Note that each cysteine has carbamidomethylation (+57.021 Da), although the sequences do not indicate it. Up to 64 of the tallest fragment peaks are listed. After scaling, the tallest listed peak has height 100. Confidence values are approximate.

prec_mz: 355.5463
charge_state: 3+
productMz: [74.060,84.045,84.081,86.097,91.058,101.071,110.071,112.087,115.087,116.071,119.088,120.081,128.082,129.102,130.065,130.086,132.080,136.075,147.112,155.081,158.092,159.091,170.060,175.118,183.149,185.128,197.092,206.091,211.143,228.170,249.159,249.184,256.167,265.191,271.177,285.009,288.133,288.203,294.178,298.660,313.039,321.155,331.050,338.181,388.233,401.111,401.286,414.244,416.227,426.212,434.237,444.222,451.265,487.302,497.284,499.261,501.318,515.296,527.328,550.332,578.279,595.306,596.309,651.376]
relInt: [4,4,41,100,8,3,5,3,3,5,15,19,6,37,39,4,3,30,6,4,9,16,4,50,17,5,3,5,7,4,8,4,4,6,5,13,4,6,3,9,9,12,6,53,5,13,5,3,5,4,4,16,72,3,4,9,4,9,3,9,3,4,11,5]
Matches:
#1 VKWTVLYR: 98%
Chemical formula: C52H81N13O11
Precursor mass error: -0.7 ppm
Intensity explained: 56%
Protein: Large ribosomal subunit protein eL24 (AaeL_AAEL008329, Q16Z34)
Neutral mass: 1063.617 Da
Peaks accounted for:
- imm(T), 74.060
- imm(K-NH3), 84.081
- imm(L/I), 86.097
- imm(R-NH3), 112.087
- imm(Y), 136.075
- y1-NH3, 158.092
- imm(W), 159.091
- y1, 175.118
- b2-NH3, 211.143
- b2, 228.170
- internal-WT, 288.133
- y2-NH3, 321.155
- y2, 338.181
- b3, 414.244
- internal-KWT, 416.227
- y3-NH3, 434.237
- y3, 451.265
- a4, 487.302
- b4-H2O, 497.284
- b4, 515.296
- y4, 550.332
- y5, 651.376

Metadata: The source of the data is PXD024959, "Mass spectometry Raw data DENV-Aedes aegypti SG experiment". The study covers Aedes aegypti and Dengue virus. The digestion used trypsin.